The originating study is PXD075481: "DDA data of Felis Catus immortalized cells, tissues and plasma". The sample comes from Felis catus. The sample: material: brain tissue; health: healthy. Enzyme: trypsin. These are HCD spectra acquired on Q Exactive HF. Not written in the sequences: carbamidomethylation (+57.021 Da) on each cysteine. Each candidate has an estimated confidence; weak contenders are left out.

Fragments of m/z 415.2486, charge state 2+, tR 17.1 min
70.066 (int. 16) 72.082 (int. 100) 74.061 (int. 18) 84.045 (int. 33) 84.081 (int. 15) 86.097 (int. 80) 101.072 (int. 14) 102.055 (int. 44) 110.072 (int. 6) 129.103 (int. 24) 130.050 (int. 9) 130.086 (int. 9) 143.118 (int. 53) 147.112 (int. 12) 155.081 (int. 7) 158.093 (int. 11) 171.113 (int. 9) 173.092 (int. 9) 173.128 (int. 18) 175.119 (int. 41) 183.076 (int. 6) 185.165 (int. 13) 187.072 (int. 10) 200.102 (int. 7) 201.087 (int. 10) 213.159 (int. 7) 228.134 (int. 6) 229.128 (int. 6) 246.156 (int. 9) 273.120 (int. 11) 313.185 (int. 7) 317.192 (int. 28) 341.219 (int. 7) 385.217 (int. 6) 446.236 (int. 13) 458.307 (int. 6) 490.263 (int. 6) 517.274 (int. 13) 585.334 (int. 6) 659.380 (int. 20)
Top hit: AVSNAIVR - 0.90
Calculated monoisotopic mass: 828.4818 Da
Precursor mass error: +1.1 ppm
Share of listed intensity explained: 48%
Backbone bonds with an ion: 3 of 7
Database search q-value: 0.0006
Labelled peaks: y1 at 175.119 | y4 at 458.307 | y6 at 659.380 | b2 at 171.113 | y1-NH3 at 158.093 | a2 at 143.118 | int(IV-CO) at 185.165 | int(IV) at 213.159 | int(SNA) at 273.120 | imm. V at 72.082 | imm. L/I at 86.097